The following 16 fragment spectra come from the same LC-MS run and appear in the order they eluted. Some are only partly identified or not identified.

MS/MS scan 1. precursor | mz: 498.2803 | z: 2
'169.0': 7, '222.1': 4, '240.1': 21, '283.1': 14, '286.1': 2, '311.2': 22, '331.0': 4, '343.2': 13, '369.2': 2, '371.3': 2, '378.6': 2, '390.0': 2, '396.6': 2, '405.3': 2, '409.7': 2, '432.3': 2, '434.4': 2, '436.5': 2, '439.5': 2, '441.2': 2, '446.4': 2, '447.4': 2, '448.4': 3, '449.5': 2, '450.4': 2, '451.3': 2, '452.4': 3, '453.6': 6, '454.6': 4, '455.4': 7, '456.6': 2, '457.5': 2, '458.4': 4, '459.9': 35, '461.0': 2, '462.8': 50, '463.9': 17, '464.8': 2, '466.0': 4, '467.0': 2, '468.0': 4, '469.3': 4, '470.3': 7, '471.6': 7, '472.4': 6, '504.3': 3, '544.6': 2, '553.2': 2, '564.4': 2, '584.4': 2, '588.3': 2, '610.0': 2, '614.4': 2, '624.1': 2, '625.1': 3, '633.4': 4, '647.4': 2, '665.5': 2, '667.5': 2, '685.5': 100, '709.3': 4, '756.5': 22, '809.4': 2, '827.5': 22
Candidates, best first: none found

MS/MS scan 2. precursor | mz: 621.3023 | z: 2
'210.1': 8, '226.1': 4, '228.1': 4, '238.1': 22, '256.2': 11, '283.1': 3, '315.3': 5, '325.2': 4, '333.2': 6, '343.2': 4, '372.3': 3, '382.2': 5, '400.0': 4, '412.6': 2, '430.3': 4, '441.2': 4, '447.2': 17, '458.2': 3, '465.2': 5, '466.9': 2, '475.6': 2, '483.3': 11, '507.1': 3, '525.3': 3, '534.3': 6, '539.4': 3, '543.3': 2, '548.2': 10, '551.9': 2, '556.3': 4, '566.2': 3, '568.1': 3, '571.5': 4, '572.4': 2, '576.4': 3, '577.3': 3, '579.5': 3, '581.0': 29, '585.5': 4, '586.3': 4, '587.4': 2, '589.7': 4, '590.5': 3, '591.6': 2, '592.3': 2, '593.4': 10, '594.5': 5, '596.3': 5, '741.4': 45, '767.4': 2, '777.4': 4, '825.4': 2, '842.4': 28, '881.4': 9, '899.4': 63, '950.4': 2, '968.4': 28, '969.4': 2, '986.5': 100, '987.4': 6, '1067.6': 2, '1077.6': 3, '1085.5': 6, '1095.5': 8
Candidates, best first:
#1 [Formyl]-KVSGTMYNTGR: 0.85
#2 K[Formyl]VSGTMYNTGR: 0.05
Modifications: formylation on the N-terminus
Chemical formula: C51H84N16O18S
Error: +2.4 ppm
Residues the ladder does not order: M6-Y7, T9-R11
Peak labels for the first candidate: y3 333.2 | y4 447.2 | y6 741.4 | y7 842.4 | y8 899.4 | y9 986.5 | y10 1085.5 | y10^2+ 543.3 | b2 256.2 | b3 343.2 | y4-NH3 430.3 | y5-H2O 592.3 | y7-NH3 825.4 | y9-H2O 968.4 | b2-H2O 238.1 | b3-H2O 325.2 | b4-H2O 382.2 | b5-H2O 483.3 | b7-H2O 777.4 | a2 228.1 | a4 372.3 | a7 767.4 | y8-H2O or a8 881.4 | y9 iso1 987.4

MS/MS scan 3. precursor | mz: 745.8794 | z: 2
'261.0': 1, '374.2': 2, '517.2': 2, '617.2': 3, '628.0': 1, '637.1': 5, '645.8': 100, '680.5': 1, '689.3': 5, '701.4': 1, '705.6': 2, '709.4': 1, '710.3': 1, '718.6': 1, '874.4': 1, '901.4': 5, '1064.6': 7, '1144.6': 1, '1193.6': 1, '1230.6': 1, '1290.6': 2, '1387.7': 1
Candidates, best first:
#1 LSPEYK[Formyl]QNEINK: 0.75
Peak labels: y2 261.0 | y3 374.2 | y5 617.2 | y7 901.4 | y8 1064.6 | y10 1290.6 | y10^2+ 645.8 | y11^2+ 689.3 | b7 874.4 | b10 1230.6 | y10-H2O^2+ 637.1

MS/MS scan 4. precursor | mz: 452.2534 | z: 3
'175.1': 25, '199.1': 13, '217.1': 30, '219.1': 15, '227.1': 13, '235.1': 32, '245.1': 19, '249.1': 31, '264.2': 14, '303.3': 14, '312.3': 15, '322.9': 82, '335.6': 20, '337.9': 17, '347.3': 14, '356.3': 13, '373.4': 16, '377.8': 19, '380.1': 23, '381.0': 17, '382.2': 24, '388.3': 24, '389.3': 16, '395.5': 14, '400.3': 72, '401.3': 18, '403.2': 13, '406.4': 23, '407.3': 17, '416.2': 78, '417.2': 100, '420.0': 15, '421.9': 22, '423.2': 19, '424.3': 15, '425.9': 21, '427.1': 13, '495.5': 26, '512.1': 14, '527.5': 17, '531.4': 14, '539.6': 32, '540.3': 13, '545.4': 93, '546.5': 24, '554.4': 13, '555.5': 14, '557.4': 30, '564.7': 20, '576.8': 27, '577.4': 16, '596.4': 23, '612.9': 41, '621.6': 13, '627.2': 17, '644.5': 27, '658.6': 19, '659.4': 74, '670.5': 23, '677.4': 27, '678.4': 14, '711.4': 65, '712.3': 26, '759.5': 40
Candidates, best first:
#1 [Formyl]-RQSPVDVELKR: 0.55
#2 RQS[Formyl]PVDVELKR: 0.30
Peak labels for the first candidate: y2 303.3 | y3 416.2 | y4 545.4 | y5 644.5 | y5^2+ 322.9 | y6 759.5 | b3 400.3 | b4^2+ 249.1 | b5 596.4 | b6 711.4 | b6^2+ 356.3 | b3-H2O 382.2 | b3 iso1 401.3 | y4 iso1 546.5 | b6 iso1 712.3

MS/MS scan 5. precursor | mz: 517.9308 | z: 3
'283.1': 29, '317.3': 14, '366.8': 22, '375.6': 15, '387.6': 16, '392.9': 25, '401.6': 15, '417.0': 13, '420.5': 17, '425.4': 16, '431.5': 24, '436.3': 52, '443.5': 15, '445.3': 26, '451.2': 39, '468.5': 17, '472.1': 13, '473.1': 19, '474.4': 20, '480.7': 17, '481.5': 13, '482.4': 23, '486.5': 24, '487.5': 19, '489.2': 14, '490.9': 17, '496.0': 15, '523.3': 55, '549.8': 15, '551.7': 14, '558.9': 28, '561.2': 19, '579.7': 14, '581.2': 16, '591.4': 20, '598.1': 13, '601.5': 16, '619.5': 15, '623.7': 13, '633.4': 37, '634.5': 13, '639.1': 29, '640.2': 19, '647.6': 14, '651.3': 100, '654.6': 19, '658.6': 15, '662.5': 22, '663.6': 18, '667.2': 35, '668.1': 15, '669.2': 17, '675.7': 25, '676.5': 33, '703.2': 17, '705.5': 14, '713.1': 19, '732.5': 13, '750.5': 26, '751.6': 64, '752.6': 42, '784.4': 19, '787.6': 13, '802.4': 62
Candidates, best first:
#1 [Formyl]-VTQGTTSVVQSFNR: 0.25
#2 VTQGTTS[Formyl]VVQSFNR: 0.20
#3 VTQGTT[Formyl]SVVQSFNR: 0.15
#4 VTQGT[Formyl]TSVVQSFNR: 0.10
Peak labels for the first candidate: y3 436.3 | y4 523.3 | y5 651.3 | y6 750.5 | y7^2+ 425.4 | y12^2+ 662.5 | y13^2+ 713.1 | b8 802.4 | b9^2+ 451.2 | b11^2+ 558.9

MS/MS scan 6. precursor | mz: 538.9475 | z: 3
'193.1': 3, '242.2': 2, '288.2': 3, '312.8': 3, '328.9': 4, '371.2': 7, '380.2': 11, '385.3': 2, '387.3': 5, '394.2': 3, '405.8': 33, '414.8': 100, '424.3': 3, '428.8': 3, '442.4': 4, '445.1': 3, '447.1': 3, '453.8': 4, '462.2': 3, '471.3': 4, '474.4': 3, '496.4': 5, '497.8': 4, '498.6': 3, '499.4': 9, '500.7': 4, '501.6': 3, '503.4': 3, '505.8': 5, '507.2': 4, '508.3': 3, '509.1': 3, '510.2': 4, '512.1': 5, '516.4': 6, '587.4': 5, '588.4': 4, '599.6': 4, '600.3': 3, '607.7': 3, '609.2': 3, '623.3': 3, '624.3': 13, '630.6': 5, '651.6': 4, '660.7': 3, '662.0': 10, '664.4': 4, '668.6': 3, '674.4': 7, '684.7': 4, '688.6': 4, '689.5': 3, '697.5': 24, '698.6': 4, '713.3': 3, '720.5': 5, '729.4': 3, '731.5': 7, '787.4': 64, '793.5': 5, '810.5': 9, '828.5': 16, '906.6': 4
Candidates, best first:
#1 [Formyl]-VGGREPYPGSAEVIR: 0.85
Modifications: formylation on the N-terminus
Chemical formula: C70H111N21O23
Error: +2.8 ppm
Residues the ladder does not order: V1-G3, R4-P6, I14-R15
Peak labels: y2 288.2 | y3 387.3 | y4 516.4 | y5 587.4 | y6 674.4 | y7 731.5 | y8 828.5 | y8^2+ 414.8 | b3 242.2 | b6 624.3 | b7 787.4 | b7^2+ 394.2 | y8-H2O 810.5 | y8-H2O^2+ 405.8 | b4-H2O 380.2 | y4-NH3 or a5 499.4

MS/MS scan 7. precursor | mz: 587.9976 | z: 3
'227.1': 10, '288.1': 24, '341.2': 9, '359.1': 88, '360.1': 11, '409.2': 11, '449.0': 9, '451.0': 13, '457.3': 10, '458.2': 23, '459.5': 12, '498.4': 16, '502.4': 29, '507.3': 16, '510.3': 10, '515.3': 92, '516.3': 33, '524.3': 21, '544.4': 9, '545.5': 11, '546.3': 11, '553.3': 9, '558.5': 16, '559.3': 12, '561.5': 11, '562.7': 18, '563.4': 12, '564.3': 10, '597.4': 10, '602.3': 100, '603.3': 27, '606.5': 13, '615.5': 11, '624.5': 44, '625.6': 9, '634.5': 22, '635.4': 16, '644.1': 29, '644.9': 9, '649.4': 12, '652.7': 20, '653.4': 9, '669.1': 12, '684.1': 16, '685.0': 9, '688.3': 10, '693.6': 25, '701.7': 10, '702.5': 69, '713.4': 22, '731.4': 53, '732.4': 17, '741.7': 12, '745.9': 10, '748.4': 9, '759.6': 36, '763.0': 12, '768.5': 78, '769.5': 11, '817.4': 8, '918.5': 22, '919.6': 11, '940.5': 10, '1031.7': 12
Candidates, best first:
#1 LLIYKAS[Formyl]TLESGVPSR: 0.80
Peak labels: y3 359.1 | y4 458.2 | y5 515.3 | y6 602.3 | y7 731.4 | y14^2+ 768.5 | b2 227.1 | b7 817.4 | b7^2+ 409.2 | b8 918.5 | b11^2+ 624.5 | y3-H2O 341.2 | b11-H2O^2+ 615.5 | b13^2+ or b6 702.5 | y3 iso1 360.1 | y6 iso1 603.3 | y7 iso1 732.4 | b8 iso1 919.6

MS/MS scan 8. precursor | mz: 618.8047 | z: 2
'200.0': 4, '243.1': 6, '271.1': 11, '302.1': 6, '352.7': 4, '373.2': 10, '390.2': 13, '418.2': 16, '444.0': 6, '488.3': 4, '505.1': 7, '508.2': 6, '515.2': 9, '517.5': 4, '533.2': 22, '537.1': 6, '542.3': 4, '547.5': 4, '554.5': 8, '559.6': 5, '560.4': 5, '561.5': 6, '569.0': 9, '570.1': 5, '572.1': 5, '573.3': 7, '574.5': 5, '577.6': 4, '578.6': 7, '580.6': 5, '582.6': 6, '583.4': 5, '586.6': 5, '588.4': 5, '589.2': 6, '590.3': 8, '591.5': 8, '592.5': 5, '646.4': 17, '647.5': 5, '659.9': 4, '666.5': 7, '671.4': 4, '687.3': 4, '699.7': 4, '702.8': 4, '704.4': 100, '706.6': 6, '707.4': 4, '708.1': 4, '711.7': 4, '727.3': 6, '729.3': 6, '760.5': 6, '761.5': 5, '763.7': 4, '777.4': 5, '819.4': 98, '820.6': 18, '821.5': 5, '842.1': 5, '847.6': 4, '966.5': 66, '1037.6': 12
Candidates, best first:
#1 AGAAFDPVS[Formyl]FAR: 0.85
Modifications: formylation on S9
Chemical formula: C56H81N15O17
Error: +1.1 ppm
From protein: Synaptogyrin-3 (Syngr3, Q8R191)
Residues the ladder does not order: A1-A3, P7-V8, S9-R12
Peak labels: y4 508.2 | y6 704.4 | y6^2+ 352.7 | y7 819.4 | y8 966.5 | y9 1037.6 | b3 200.0 | b4 271.1 | b5 418.2 | b6 533.2 | b8 729.3 | y5-NH3 590.3 | y6-NH3 687.3 | b6-H2O 515.2 | a4 243.1 | a5 390.2

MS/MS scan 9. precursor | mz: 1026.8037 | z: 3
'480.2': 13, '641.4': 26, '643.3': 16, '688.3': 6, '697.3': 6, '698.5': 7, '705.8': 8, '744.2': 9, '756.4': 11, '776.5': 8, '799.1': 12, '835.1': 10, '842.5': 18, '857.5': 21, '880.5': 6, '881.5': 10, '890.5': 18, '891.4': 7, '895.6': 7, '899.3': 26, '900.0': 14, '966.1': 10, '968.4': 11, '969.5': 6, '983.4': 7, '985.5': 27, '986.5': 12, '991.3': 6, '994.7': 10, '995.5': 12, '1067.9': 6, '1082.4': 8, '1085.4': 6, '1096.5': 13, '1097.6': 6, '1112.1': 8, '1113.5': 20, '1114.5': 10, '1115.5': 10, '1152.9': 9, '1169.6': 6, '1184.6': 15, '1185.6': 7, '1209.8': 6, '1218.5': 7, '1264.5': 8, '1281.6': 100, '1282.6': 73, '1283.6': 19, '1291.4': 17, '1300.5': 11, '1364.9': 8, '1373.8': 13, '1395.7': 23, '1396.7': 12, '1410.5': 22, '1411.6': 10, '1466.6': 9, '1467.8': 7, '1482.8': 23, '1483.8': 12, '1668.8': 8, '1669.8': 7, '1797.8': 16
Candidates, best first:
#1 C[Pyro-carbamidomethyl]QVKDHEDSSLQWSNPAQQTLYFGEK: 0.80
Peak labels: y4 480.2 | y5 643.3 | y6 756.4 | y7 857.5 | y8 985.5 | y9 1113.5 | y10 1184.6 | y11 1281.6 | y11^2+ 641.4 | y12 1395.7 | y12^2+ 698.5 | y13 1482.8 | y14 1668.8 | y14^2+ 835.1 | b7 880.5 | b8 995.5 | b9 1082.4 | b10 1169.6 | b12 1410.5 | b12^2+ 705.8 | b13^2+ 799.1 | b14^2+ 842.5 | b15 1797.8 | b17^2+ 983.4 | b21^2+ 1218.5 | b22^2+ 1300.5 | b23^2+ 1373.8 | b25^2+ 1466.6 | y8-NH3 968.4 | y9-NH3 1096.5 | b11-H2O 1264.5 | b21-H2O^2+ 1209.8 | b15^2+ or y15^2+ 899.3 | y8-NH3 iso1 969.5 | y8 iso1 986.5 | y9-NH3 iso1 1097.6 | y9 iso1 1114.5 | y10 iso1 1185.6 | y11 iso1 1282.6 | y12 iso1 1396.7 | b12 iso1 1411.6 | y13 iso1 1483.8 | y14 iso1 1669.8

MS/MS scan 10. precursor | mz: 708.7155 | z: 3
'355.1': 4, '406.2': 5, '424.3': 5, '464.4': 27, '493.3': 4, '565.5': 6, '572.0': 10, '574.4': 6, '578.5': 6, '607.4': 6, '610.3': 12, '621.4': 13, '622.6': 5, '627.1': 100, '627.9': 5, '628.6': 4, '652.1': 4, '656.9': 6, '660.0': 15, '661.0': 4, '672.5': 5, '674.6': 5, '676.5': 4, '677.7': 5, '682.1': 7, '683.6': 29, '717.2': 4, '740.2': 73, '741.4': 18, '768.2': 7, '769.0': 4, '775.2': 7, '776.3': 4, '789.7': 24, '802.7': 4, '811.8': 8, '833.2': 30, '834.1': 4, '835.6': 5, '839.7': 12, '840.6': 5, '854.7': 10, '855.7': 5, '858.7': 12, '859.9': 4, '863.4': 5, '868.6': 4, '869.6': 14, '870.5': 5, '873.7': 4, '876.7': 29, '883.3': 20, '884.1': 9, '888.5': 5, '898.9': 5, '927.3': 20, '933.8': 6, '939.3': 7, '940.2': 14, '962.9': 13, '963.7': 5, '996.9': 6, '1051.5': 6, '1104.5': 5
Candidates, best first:
#1 EAATSSVLLPLDPGDRVS[Formyl]LR: 0.80
Peak labels: y8^2+ 464.4 | y10^2+ 578.5 | y11^2+ 627.1 | y12^2+ 683.6 | y13^2+ 740.2 | y14^2+ 789.7 | y15^2+ 833.2 | y16^2+ 876.7 | y18^2+ 962.9 | b4-H2O 355.1 | b8-H2O 741.4 | y17^2+ or y8 927.3

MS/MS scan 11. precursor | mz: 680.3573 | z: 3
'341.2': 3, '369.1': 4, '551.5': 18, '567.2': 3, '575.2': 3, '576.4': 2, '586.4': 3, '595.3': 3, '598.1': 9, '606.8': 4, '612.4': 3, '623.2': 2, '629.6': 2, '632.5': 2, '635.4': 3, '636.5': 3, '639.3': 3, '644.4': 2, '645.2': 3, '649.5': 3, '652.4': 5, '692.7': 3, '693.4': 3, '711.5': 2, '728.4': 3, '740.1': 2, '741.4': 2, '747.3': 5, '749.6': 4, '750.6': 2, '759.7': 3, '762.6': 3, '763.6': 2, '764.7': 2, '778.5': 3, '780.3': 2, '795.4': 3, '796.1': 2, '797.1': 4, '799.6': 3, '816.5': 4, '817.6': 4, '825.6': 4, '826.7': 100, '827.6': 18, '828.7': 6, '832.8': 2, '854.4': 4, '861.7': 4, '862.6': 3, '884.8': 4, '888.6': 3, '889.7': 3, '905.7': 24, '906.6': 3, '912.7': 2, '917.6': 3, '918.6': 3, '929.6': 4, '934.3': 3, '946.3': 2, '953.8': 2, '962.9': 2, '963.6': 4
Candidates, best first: no reliable match

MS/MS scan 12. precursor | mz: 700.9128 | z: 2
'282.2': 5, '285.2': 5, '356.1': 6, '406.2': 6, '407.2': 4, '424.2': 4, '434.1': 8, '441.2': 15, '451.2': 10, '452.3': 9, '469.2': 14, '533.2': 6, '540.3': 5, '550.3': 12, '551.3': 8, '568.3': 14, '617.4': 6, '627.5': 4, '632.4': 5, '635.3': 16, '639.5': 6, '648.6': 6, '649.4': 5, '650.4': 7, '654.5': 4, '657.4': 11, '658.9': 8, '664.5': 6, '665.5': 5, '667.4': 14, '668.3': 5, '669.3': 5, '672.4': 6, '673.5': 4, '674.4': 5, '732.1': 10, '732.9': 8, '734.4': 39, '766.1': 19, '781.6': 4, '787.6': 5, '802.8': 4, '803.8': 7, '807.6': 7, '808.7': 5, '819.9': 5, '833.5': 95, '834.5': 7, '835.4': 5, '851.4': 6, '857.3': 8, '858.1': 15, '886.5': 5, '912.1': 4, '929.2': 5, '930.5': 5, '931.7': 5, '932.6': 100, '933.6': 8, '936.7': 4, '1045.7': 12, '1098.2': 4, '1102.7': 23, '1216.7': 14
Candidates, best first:
#1 SPNGLVVVS[Formyl]IFIK: 0.85
Modifications: formylation on S9
Chemical formula: C66H109N15O18
Error: +2.5 ppm
Residues the ladder does not order: S9-I10, F11-K13
Peak labels: y3 407.2 | y5 635.3 | y6 734.4 | y7 833.5 | y8 932.6 | y9 1045.7 | y10 1102.7 | y11 1216.7 | y12^2+ 657.4 | b4 356.1 | b5 469.2 | b6 568.3 | b7 667.4 | y5-H2O 617.4 | b3-NH3 282.2 | b5-H2O 451.2 | b6-H2O 550.3 | a5 441.2 | a6 540.3 | b7 iso1 668.3 | y7 iso1 834.5 | y8 iso1 933.6

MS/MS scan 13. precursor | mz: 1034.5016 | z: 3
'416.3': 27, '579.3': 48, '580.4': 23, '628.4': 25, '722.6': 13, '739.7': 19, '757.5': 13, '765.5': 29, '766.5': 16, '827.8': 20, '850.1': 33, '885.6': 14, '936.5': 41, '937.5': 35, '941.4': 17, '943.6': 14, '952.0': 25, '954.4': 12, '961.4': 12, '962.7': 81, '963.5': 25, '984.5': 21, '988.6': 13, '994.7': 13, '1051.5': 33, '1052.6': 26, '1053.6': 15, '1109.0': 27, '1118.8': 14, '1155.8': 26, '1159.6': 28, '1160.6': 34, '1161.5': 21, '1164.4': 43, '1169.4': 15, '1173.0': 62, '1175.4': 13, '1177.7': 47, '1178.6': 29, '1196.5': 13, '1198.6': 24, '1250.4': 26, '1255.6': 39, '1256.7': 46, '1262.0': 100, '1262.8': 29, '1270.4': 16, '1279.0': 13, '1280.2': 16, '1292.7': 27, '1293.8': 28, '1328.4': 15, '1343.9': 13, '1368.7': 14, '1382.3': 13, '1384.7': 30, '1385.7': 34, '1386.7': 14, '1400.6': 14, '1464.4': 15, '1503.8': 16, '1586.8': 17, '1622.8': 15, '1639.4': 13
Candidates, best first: unassigned

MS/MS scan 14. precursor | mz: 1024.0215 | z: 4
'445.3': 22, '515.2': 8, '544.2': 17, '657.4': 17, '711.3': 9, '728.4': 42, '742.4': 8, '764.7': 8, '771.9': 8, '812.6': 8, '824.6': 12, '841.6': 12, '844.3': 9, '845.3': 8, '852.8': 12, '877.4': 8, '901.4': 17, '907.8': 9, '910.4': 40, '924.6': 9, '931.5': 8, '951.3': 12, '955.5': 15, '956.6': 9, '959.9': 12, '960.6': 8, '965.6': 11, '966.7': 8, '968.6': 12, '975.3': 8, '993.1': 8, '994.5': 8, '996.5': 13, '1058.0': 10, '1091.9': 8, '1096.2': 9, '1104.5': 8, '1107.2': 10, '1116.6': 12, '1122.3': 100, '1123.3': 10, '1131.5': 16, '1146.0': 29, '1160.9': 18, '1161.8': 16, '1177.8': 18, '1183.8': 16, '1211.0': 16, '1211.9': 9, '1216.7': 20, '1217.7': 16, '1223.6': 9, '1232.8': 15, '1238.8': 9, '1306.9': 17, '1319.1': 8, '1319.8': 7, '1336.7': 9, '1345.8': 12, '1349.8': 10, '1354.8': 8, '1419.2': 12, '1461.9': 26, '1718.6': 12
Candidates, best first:
#1 EQGQPFQGQLSGLYYNGLKVLNMAAENDANIAIVGNVR picked at isotope +1: 0.35
#2 EQGQPFQGQLSGLYYNGLKVLNMAAEN[Deamidated]DANIAIVGNVR: 0.25
#3 EQGQPFQGQLSGLYYNGLKVLNMAAENDAN[Deamidated]IAIVGNVR: 0.15
#4 EQGQPFQGQLSGLYYN[Deamidated]GLKVLNMAAENDANIAIVGNVR: 0.05
Peak labels for the first candidate: y4 445.3 | y5 544.2 | y6 657.4 | y7 728.4 | y8 841.6 | y9 955.5 | y21^3+ 742.4 | b24^2+ 1319.1 | b25^2+ 1354.8 | b26^2+ 1419.2 | b32^2+ 1718.6 | b25-H2O^2+ 1345.8 | y9 iso1 956.6

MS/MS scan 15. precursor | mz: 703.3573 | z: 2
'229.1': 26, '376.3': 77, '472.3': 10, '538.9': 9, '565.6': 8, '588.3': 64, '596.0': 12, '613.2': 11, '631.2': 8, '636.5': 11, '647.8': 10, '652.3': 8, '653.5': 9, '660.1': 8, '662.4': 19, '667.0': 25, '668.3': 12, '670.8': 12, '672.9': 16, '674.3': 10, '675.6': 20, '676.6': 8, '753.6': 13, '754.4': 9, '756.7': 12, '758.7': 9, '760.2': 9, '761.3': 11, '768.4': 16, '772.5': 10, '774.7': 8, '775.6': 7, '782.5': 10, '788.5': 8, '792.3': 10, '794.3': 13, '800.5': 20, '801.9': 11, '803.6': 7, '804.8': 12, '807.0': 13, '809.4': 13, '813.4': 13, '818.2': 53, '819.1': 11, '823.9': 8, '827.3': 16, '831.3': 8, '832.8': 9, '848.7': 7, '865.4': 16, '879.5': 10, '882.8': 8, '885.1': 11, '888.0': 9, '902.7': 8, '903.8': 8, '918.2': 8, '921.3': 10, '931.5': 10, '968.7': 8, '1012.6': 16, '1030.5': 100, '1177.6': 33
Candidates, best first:
#1 [Formyl]-YSTFSGFLVFPL: 0.45
#2 YS[Formyl]TFSGFLVFPL: 0.25
#3 YST[Formyl]FSGFLVFPL: 0.15
Peak labels for the first candidate: y2 229.1 | y3 376.3 | y5 588.3 | y7 792.3 | y8 879.5 | b7 818.2 | b8 931.5 | b9 1030.5 | b10 1177.6 | b7 iso1 819.1

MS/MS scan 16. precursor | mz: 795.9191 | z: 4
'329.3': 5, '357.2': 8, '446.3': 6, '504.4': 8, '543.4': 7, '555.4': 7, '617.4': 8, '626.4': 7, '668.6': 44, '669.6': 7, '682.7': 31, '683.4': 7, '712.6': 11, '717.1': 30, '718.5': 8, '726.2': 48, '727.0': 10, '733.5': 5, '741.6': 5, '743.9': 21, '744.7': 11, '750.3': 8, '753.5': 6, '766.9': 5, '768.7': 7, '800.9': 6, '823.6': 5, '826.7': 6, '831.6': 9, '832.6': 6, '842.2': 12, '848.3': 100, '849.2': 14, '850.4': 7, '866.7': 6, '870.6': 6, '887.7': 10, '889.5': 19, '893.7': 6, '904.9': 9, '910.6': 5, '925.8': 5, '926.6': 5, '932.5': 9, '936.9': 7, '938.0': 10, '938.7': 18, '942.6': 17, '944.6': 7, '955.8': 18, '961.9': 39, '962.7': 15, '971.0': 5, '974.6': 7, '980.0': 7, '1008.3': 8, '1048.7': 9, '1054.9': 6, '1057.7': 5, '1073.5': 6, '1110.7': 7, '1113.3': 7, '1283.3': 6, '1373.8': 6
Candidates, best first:
#1 NELFLDVLESVNLLMS[Formyl]PQGQVLSAHVSGR: 0.75
#2 NELFLDVLESVNLLMSPQGQVLS[Formyl]AHVSGR: 0.10
Peak labels for the first candidate: y5 555.4 | y6 626.4 | y14^2+ 726.2 | y16^2+ 848.3 | y17^2+ 904.9 | y18^2+ 961.9 | y26^3+ 942.6 | b3 357.2 | b4 504.4 | b5 617.4 | b7 831.6 | b8 944.6 | b9 1073.5 | b13^2+ 743.9 | y14-H2O^2+ 717.1 | y13^2+ or y19-H2O^3+ 668.6 | b7 iso1 832.6

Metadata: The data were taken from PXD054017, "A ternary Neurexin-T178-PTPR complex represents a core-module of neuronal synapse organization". The study's record names Mus musculus and Rattus norvegicus. Multi-epitope affinity purifications with many antibodies against synaptic proteins, using solubilized mouse brain membranes, were analysed by label-free MS to map trans-synaptic protein networks; IgG and target-knockout APs serve as negative controls. Knockdown of the tetraspanin T178B in cultured neurons tested its role in the Neurexin-T178-PTPR core module. Sample conditions: material: brain membrane fraction; treatment: affinity purification with anti-NRX1-3; method: Orbitrap Elite, CID top10. Proteolysis was carried out with trypsin. Fragmented using CID. Low-resolution MS/MS; allow 0.5 m/z on fragment masses.